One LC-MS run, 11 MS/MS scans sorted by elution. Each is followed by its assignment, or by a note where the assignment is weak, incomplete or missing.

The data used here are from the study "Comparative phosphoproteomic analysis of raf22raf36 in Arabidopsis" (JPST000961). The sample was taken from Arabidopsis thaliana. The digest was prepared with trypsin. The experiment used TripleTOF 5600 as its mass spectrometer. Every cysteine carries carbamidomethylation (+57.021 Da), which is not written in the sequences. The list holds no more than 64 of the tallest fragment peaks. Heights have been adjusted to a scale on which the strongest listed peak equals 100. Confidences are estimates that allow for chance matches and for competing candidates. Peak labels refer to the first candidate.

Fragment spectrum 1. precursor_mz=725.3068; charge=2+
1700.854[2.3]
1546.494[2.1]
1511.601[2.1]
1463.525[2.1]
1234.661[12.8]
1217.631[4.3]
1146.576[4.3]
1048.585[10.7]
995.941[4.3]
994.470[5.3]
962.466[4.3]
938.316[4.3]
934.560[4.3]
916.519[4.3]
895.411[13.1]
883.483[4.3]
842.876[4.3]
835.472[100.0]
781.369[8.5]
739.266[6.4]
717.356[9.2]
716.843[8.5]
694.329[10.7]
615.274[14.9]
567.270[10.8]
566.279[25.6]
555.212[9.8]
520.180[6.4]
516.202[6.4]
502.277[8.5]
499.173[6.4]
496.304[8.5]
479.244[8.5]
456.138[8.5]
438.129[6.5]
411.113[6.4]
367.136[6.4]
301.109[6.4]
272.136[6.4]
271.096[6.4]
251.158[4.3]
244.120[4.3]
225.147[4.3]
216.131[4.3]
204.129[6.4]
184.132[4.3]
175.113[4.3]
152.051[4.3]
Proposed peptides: no confident match
Precursor neutral mass: 1448.599 Da

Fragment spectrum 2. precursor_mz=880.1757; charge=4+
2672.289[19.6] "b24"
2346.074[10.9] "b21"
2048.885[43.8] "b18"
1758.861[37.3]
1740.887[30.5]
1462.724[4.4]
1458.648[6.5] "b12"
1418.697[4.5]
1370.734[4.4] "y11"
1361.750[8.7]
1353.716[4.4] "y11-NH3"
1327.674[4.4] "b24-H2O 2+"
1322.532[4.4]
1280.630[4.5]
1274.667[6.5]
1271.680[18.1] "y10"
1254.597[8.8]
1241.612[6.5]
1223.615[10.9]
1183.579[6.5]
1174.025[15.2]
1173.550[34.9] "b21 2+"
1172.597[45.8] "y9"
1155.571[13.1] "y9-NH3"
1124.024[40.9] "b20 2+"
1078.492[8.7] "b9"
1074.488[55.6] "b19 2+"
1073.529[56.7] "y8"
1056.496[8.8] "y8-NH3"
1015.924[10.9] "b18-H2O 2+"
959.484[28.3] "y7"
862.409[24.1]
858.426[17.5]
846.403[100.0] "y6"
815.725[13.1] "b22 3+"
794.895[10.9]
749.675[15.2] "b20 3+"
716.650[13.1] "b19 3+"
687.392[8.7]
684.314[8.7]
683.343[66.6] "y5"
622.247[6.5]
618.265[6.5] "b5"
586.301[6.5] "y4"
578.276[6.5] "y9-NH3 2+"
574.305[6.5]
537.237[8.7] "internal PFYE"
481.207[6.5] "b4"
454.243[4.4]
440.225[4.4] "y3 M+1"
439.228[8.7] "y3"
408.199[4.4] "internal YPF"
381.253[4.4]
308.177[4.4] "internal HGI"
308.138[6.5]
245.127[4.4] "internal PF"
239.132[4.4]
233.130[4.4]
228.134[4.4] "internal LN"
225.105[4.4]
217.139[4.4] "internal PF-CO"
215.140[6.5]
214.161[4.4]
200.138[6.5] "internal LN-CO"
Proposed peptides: {"DVEHHM[Oxidation]EALNEHGIGTFDVVVVNLYPFYEK": 0.90}
Modifications: oxidation on M6
Precursor mass error: +2.2 ppm
Backbone bonds with an ion: 14 of 29
Precursor neutral mass: 3516.674 Da
Order taken from the database: D1-H4, M6-L9, N10-H12, G13-D18, Y28-K30

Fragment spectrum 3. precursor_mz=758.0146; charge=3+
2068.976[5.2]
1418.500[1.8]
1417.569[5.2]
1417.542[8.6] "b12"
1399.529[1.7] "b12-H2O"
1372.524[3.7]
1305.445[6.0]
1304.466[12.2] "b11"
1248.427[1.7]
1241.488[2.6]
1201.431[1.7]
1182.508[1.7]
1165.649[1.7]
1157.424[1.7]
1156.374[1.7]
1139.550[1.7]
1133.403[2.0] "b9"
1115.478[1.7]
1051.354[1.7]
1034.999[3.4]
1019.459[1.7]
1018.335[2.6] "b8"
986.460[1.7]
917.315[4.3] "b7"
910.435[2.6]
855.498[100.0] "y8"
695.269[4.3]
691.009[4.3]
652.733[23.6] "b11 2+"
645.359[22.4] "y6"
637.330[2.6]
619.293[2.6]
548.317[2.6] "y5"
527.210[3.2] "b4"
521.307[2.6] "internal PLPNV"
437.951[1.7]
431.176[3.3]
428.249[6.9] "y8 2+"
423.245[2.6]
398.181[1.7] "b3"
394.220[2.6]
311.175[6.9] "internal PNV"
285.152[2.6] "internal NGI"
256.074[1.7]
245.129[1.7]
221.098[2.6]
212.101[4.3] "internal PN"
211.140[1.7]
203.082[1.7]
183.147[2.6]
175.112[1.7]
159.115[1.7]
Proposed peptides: {"HM[Oxidation]IEDDCTDNGIPLPNVTSK": 0.90}
Modifications: oxidation on M2
Precursor mass error: +3.2 ppm
Backbone bonds with an ion: 9 of 19
Precursor neutral mass: 2271.022 Da
Order taken from the database: H1-I3, D5-C7, N10-G11, P13-L14, N16-K20

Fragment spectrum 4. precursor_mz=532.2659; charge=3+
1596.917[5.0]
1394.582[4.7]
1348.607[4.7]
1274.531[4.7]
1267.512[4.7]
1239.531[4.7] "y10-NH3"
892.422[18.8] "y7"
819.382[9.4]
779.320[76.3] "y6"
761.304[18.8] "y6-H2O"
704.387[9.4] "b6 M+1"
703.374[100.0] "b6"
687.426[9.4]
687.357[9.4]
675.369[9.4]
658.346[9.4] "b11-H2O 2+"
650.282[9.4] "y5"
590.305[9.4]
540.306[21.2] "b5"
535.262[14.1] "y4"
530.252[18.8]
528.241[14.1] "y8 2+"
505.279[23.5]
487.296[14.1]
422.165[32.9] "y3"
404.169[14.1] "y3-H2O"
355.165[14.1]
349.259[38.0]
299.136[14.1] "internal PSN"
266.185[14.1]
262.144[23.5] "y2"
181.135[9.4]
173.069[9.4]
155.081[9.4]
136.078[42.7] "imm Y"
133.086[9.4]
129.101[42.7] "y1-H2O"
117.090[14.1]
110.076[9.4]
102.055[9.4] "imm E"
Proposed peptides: {"KLPSNYIEDICDK": 0.99}
Modifications: only the fixed ones
Precursor mass error: +3.1 ppm
Backbone bonds with an ion: 7 of 12
Precursor neutral mass: 1593.776 Da
Order taken from the database: K1-N5, D12-K13

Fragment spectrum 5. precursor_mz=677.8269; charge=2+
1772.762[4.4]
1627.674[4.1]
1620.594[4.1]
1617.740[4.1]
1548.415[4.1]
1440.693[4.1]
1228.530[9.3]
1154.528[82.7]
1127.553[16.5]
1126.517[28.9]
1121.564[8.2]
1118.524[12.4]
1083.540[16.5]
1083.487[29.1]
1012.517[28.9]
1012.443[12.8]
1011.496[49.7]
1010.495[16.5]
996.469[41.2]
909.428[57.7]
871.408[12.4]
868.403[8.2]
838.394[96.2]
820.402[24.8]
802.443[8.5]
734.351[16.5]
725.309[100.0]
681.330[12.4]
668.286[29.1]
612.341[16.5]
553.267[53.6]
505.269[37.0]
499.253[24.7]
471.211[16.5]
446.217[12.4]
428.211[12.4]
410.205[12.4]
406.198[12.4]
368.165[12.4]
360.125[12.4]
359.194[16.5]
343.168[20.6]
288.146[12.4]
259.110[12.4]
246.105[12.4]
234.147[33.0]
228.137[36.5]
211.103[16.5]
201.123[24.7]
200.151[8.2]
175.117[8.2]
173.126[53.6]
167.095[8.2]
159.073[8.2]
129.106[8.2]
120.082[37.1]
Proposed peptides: not identified
Precursor neutral mass: 1353.639 Da

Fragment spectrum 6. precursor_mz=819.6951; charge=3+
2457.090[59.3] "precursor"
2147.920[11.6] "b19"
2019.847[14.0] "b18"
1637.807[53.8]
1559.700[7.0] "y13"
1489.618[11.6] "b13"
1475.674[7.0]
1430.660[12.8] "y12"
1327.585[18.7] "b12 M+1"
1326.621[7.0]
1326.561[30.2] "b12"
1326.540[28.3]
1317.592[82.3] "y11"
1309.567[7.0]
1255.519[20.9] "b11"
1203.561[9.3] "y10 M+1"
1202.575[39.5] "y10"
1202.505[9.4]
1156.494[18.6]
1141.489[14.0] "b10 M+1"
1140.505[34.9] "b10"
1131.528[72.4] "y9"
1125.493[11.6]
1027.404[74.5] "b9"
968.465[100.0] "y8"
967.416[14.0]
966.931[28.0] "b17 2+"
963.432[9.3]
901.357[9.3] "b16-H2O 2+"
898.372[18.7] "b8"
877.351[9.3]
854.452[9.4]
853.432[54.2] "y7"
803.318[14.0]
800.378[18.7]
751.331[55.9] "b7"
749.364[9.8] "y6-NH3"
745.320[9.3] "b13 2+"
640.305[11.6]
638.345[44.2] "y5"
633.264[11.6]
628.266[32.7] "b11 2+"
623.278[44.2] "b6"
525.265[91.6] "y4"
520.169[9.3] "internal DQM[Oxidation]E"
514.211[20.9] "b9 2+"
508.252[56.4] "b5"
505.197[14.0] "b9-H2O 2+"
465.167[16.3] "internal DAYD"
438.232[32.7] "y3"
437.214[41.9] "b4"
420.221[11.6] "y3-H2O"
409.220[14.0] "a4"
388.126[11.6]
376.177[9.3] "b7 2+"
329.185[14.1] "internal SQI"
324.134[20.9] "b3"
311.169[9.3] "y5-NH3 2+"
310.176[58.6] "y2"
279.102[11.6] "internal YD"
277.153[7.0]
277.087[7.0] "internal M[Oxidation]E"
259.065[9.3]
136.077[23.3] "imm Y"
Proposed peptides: {"HDAIADQM[Oxidation]EIDAYDSQISQYK": 0.99}
Modifications: oxidation on M8
Precursor mass error: -6.8 ppm
Backbone bonds with an ion: 16 of 20
Precursor neutral mass: 2456.063 Da
Order taken from the database: H1-A3, S15-Q16, Y20-K21

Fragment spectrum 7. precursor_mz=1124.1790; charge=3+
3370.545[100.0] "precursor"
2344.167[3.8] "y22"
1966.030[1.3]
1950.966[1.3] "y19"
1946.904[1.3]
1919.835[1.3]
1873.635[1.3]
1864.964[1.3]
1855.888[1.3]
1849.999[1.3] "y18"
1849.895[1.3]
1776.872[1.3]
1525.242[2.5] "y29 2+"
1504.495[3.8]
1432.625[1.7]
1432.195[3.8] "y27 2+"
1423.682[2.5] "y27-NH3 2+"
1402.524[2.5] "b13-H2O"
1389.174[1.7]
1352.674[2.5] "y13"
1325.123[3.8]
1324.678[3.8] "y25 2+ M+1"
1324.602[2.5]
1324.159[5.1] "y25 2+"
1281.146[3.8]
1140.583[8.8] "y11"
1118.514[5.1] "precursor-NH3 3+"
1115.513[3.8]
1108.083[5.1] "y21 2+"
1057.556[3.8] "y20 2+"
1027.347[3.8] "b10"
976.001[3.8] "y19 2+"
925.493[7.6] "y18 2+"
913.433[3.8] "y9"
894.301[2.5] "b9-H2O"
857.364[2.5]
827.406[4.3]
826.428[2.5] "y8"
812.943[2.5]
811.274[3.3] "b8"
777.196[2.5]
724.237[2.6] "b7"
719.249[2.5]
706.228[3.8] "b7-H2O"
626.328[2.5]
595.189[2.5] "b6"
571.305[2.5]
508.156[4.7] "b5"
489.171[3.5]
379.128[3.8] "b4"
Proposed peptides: {"SSM[Oxidation]GESESTDETYTPESIALVQVSGTGVHNNK": 0.90}
Modifications: oxidation on M3
Precursor mass error: -0.1 ppm
Backbone bonds with an ion: 15 of 31
Precursor neutral mass: 3369.515 Da
Order taken from the database: S1-M3, T9-D10, P15-A19, L20-V21, Q22-V23, G25-K32

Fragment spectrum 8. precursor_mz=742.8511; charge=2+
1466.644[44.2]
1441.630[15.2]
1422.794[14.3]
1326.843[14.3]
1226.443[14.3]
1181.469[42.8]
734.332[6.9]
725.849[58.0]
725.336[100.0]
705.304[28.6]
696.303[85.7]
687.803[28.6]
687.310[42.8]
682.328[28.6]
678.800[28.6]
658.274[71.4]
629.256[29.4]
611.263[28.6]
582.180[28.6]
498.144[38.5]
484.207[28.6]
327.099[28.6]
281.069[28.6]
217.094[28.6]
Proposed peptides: no reliable match
Precursor neutral mass: 1483.688 Da

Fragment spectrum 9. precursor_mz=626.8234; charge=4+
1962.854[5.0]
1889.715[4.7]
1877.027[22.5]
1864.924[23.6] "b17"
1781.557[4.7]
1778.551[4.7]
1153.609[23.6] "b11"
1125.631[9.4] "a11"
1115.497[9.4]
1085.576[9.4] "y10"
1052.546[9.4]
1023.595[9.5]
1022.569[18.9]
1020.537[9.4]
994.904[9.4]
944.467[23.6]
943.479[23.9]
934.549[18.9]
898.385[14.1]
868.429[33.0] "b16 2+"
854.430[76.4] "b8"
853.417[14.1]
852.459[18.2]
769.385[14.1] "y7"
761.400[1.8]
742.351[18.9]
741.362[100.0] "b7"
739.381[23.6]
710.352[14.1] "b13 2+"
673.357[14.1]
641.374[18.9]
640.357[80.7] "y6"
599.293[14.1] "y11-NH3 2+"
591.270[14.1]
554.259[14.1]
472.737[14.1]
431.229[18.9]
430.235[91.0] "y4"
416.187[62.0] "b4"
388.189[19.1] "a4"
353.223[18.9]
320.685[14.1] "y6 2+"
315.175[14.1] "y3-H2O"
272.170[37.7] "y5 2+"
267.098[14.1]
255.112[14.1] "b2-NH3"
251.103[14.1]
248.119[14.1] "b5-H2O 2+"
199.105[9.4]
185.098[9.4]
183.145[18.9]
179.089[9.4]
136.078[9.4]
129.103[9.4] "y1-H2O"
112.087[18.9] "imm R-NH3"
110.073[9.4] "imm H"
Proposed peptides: {"RDGSPLDLLSVHETSQEPLPEGK": 0.90}
Modifications: none
Precursor mass error: +3.6 ppm
Backbone bonds with an ion: 9 of 22
Precursor neutral mass: 2503.264 Da
Order taken from the database: R1-S4, P5-D7, L9-V11, H12-E13, T14-Q16, P20-K23

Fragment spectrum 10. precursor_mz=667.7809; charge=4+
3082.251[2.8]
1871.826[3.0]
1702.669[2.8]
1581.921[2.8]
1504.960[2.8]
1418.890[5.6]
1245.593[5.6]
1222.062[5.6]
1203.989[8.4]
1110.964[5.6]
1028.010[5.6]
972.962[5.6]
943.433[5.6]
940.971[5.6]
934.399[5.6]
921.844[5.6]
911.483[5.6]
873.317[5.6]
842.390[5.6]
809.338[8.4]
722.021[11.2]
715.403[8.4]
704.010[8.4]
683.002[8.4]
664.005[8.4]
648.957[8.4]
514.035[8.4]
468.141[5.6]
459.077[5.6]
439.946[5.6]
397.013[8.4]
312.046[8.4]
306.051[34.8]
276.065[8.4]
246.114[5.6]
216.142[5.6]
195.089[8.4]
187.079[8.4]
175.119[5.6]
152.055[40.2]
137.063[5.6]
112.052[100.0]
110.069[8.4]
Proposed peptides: none found
Precursor neutral mass: 2667.094 Da

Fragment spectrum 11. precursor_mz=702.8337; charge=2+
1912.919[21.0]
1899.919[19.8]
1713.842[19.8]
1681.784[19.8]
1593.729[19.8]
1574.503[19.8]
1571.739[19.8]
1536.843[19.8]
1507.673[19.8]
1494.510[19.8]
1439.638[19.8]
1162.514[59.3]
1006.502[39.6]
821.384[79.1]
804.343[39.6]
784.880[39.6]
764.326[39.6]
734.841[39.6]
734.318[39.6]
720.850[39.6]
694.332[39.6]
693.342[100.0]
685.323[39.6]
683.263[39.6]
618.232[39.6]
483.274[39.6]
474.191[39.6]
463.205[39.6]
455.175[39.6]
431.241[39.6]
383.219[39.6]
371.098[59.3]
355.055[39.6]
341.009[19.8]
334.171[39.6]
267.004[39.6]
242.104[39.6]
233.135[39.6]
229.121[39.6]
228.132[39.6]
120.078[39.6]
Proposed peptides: none found
Precursor neutral mass: 1403.653 Da